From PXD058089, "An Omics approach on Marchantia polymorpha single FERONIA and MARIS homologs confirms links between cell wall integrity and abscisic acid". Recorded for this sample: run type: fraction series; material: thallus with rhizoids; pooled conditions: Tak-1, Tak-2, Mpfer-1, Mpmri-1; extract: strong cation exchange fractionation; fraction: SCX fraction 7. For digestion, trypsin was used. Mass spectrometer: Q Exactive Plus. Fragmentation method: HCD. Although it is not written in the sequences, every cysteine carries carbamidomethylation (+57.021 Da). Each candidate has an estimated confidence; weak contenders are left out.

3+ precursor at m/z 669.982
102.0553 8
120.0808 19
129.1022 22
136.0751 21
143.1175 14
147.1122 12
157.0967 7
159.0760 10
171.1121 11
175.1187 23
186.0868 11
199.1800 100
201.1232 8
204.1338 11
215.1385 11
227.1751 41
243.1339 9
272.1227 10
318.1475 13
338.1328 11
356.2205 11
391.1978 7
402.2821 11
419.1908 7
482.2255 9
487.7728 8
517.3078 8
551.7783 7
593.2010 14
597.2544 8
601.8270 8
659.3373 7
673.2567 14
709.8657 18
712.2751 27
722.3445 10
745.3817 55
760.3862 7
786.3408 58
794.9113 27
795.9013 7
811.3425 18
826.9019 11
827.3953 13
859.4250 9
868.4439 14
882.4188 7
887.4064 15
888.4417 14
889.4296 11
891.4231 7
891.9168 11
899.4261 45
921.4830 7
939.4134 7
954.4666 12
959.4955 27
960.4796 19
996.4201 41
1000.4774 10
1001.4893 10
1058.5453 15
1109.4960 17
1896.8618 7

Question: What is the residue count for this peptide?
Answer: It has 18 residues.

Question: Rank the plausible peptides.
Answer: THM(+15.99)TEGIIIGQVDDYDGK, confident

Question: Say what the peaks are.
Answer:
* 147.1122 = y1
* 204.1338 = y2
* 482.2255 = y4
* 597.2544 = y5
* 712.2751 = y6
* 811.3425 = y7
* 939.4134 = y8
* 996.4201 = y9
* 1109.4960 = y10
* 673.2567 = b6
* 786.3408 = b7
* 899.4261 = b8
* 129.1022 = y1-H2O
* 659.3373 = y12-H2O(2+)
* 722.3445 = b7-CH4SO
* 102.0553 = imm. E
* 136.0751 = imm. Y

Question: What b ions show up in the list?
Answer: b6, b7 and b8.

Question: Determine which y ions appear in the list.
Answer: y1, y2, y4, y5, y6, y7, y8, y9 and y10.

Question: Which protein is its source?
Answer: AAA+ ATPase domain-containing protein (MARPO_0023s0143, A0A2R6XCK9), residues 230 to 247.